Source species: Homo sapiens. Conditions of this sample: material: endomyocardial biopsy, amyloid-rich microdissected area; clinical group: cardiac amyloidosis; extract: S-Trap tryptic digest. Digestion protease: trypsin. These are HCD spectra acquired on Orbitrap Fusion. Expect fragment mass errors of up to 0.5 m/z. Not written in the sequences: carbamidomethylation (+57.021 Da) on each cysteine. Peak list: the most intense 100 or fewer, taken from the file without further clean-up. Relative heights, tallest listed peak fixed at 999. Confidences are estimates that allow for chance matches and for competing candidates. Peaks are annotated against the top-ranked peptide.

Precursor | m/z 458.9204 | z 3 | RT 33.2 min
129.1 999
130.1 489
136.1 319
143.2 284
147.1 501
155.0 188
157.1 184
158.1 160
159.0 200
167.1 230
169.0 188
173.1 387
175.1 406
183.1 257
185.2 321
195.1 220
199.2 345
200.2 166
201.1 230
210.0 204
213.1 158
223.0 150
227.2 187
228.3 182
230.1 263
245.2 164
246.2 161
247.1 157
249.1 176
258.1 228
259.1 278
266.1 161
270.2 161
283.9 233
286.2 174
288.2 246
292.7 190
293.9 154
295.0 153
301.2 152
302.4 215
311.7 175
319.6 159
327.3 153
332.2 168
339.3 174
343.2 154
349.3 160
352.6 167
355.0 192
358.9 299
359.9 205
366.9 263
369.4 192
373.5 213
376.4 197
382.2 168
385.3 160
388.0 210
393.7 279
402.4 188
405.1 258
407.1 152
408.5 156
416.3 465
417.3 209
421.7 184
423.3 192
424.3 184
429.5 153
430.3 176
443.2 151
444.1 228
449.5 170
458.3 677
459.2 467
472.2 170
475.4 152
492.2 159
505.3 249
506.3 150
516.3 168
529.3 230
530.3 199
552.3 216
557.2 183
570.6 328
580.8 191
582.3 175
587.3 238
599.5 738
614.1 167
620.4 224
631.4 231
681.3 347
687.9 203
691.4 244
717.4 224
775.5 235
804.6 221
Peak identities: 175.1 (y1 +R), 288.2 (y2 +L), 416.3 (y11^3), 258.1 (b2 +EK), 717.4 (b6)
What it could be:
#1 EKDCALTVVALR | high
Formula: C58H103N17O19S
Precursor mass error: +4.1 ppm
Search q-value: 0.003
Taxon: Homo sapiens
Precursor neutral mass: 1373.739 Da
Residues the ladder does not order: D3-L6, T7-A10